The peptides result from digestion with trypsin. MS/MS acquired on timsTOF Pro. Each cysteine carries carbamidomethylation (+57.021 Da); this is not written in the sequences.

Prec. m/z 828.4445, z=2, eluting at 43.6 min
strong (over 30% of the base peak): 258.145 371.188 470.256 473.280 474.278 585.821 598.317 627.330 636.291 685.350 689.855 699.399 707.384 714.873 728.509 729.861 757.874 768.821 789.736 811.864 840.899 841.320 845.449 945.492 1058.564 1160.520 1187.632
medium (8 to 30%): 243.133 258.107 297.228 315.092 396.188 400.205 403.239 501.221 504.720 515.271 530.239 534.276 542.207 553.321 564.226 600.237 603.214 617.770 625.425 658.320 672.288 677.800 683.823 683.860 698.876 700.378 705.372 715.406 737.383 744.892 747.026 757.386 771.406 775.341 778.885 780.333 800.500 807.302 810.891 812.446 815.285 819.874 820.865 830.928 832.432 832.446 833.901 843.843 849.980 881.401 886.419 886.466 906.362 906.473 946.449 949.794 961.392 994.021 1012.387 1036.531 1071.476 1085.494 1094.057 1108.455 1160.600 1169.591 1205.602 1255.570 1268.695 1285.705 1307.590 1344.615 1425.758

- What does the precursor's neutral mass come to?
  1654.874 Da [(m/z − 1.00728) × 2].

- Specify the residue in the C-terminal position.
  Arginine, R.

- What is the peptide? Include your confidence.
  LEQVQLTEELAVQR (confidence 99%)

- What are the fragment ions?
  473.280 → y4
715.406 → y6
945.492 → y8
1285.705 → y11
707.384 → y12++
243.133 → b2
371.188 → b3
470.256 → b4
598.317 → b5
812.446 → b7
698.876 → y12-NH3++

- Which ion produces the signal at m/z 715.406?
  The ion y6 accounts for m/z 715.406: the last 6 residues (ELAVQR), charge 1+.

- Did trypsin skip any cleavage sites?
  None present.

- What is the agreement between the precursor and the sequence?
  Expected m/z 828.4518; deviation -8.8 ppm.

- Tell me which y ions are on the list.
  y4, y6, y8, y11 and y12.